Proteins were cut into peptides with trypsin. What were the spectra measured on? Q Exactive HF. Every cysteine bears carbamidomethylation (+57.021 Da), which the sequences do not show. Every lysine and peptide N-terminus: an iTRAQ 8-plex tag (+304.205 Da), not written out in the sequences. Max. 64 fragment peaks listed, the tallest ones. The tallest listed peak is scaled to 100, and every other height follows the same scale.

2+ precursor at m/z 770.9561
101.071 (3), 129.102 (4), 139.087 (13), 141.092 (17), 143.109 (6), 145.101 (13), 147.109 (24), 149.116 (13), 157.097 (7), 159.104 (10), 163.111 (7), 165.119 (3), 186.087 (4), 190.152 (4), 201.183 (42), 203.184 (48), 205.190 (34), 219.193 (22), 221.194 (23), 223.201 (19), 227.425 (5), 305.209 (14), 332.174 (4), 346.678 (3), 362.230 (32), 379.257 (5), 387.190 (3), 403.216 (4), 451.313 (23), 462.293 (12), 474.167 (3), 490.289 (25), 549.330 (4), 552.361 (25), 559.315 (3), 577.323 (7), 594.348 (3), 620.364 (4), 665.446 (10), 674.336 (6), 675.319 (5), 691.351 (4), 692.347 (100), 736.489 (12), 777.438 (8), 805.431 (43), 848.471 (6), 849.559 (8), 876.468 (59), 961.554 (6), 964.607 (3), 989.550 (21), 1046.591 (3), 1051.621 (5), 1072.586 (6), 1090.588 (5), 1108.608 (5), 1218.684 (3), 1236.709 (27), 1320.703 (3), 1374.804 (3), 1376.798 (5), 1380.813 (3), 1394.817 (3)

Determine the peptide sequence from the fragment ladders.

The 2+ precursor ion, m/z 770.9561, has neutral mass 1539.898 Da.

Starting from water plus a proton (19.018), the y series reads from the C-terminus:
y1 451.313: +432.295 = K(+304.21)
y2 552.361: +101.048 = T
y3 665.446: +113.085 = L/I
y4 736.489: +71.043 = A
y5 849.559: +113.070 = L/I
y7 1051.621: +202.062 = a gap consistent with A + M, or D + S
Mass difference, last y ion to MH+: 489.28 = a gap consistent with A + N, or G + Q, after taking off the terminal +304.21

b series | from N-terminus | start H+ (1.007):
b1 362.230: +361.223 = G with the terminal +304.21
b2 490.289: +128.059 = Q
b3 577.323: +87.034 = S
b4 692.347: +115.024 = D
b5 805.431: +113.084 = L/I
b6 876.468: +71.037 = A
b7 989.550: +113.082 = L/I
b8 1090.588: +101.038 = T
MH+ minus water minus the last b ion: 432.31 = K(+304.21)

Assigned peptide GQSDIAITK, theoretical mass 1539.908 Da. Caveat: nothing in these steps tells L from I.

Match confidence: near certain
Peak annotations:
- 101.071: imm. Q
- 305.209: cleaved tag
- 362.230: b1
- 451.313: y1
- 462.293: a2
- 490.289: b2
- 549.330: a3
- 552.361: y2
- 559.315: b3-H2O
- 577.323: b3
- 665.446: y3
- 674.336: b4-H2O
- 675.319: b4-NH3
- 692.347: b4
- 736.489: y4
- 777.438: a5
- 805.431: b5
- 848.471: a6
- 849.559: y5
- 876.468: b6
- 961.554: a7
- 989.550: b7
- 1051.621: y7
- 1072.586: b8-H2O
- 1090.588: b8